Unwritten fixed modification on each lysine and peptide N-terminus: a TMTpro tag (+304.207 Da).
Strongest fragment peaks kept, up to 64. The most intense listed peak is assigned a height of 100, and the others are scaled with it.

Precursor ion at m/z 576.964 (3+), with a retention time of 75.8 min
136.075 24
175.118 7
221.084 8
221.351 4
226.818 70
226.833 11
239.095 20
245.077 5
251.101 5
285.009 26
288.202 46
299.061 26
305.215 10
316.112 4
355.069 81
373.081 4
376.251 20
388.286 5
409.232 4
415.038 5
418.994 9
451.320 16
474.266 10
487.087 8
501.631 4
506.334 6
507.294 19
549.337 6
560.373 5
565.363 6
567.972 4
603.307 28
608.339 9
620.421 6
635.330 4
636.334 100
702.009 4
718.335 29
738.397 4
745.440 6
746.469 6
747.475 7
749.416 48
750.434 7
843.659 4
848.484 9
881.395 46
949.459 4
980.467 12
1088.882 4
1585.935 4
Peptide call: AMEIVYDEADLR
Probability: 0.99
Theoretical neutral mass: 1727.8725 Da; Backbone bonds with an ion: 10 of 11; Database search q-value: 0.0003; Neutral mass: 1727.870 Da
Annotation:
ion	m/z
y1	175.118
y2	288.202
y4	474.266
y5	603.307
y6	718.335
y7	881.395
y8	980.467
b1	376.251
b2	507.294
b3	636.334
b4	749.416
b5	848.484
a3	608.339
int(DE)	245.077
int(DEA)	316.112
imm. Y	136.075
tag ion	305.215

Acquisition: Enzymatic digestion was performed using trypsin. Measured on Orbitrap Fusion Lumos.